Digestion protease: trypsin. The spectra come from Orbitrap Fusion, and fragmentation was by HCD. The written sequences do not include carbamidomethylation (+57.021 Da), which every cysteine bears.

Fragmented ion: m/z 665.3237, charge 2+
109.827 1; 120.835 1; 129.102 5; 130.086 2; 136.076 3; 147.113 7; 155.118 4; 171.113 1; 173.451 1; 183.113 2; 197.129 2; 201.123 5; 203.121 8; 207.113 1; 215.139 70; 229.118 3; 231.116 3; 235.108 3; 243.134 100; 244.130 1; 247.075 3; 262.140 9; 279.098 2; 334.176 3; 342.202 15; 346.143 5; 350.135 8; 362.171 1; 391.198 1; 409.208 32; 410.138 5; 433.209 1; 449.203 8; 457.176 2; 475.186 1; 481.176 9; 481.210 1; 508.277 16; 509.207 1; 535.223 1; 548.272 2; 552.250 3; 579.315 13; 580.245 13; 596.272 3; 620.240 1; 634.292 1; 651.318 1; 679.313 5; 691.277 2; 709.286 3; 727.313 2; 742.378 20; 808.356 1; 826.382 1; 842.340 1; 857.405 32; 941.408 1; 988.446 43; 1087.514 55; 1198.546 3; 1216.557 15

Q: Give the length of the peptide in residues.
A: Residue count: 11.

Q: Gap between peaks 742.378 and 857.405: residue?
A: A difference of 115.027 is observed; it matches aspartate (D), residue mass 115.027.

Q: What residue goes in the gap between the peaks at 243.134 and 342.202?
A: Gap 99.068: valine (V), residue mass 99.068.

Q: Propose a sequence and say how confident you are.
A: IEVMDYAVFDK
Confidence: firm, 99%

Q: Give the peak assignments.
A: 129.102 y1-18; 130.086 y1-17; 136.076 imm. Y; 147.113 y1; 171.113 internal AV; 201.123 internal EV-28; 203.121 internal VM-28; 207.113 internal YA-28; 215.139 a2; 229.118 internal EV; 231.116 internal VM; 235.108 internal YA; 243.134 b2; 244.130 y2-18; 247.075 internal MD; 262.140 y2; 279.098 internal DY; 334.176 internal YAV; 342.202 b3; 346.143 internal VMD; 350.135 internal DYA; 362.171 internal VFD; 391.198 y3-18; 409.208 y3; 410.138 internal MDY; 433.209 internal AVFD; 449.203 internal DYAV; 475.186 internal EVMD; 481.176 internal MDYA; 508.277 y4; 509.207 internal VMDY; 579.315 y5; 742.378 y6; 857.405 y7; 988.446 y8; 1087.514 y9; 1198.546 y10-18; 1216.557 y10

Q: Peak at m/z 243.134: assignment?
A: At m/z 243.134 the ion is b2, which denotes the first 2 residues (IE), charge 1+.